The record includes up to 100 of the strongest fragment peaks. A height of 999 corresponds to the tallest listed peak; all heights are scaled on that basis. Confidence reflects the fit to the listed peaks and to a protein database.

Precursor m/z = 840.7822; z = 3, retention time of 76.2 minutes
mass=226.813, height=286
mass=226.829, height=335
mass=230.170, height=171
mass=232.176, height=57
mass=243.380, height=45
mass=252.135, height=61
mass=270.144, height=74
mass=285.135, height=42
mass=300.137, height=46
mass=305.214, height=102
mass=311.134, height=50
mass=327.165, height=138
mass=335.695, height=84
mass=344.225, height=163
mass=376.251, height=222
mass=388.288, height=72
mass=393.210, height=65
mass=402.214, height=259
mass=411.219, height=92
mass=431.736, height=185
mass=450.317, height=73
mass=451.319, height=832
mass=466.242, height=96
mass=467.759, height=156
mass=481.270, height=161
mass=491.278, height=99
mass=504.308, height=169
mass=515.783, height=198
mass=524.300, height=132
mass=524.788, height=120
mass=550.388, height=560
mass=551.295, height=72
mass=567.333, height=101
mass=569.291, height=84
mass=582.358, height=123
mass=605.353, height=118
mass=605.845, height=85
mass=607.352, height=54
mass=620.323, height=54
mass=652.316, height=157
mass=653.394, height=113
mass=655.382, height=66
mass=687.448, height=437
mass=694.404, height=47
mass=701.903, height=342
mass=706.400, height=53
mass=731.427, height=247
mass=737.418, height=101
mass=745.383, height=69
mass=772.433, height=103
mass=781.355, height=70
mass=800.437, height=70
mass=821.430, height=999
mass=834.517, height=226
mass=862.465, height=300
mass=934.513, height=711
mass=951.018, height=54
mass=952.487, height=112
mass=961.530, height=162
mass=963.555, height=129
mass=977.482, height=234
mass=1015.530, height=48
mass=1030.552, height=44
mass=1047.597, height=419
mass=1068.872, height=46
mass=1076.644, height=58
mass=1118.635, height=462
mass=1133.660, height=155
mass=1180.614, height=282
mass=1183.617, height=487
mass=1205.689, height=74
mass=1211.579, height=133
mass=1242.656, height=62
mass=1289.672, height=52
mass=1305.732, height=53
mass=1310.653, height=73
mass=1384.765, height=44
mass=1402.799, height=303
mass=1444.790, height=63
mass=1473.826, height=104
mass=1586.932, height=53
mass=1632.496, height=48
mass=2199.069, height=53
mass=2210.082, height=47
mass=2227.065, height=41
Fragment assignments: intact tag = 305.214, b1 = 376.251, y4 = 466.242, b2 = 491.278, b6^2+ = 605.845, b3 = 620.323, y5 = 652.316, b7^2+ = 655.382, b9^2+ = 772.433, y6 = 781.355, y14^2+ = 951.018, y8 = 977.482, y15^2+ = 1015.530, y10 = 1211.579, y11 = 1310.653
Plausible peptides: {"[+304.2071]-ADETGK[+304.2071]VSFPVEWGAYR": "high"}
PTMs: a TMTpro tag on the N-terminus and a TMTpro tag on K6
Intensity explained: 12%
Bond coverage: 9 of 16
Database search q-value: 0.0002
Another precursor seems to contribute: [+304.2071]-AQTTDIIAPTAGIEFHVK[+304.2071] [z=3] - y1 = 451.319, b2 = 504.308, y2 = 550.388, b3 = 605.353, y3 = 687.448, b4 = 706.400, b5 = 821.430, y4 = 834.517, b6 = 934.513, y5 = 963.555, b7 = 1047.597, y6 = 1076.644, b8 = 1118.635, y7 = 1133.660, y10 = 1402.799, b12 = 1444.790, y11 = 1473.826

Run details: The proteins had been digested by trypsin. Instrument: Orbitrap Fusion Lumos.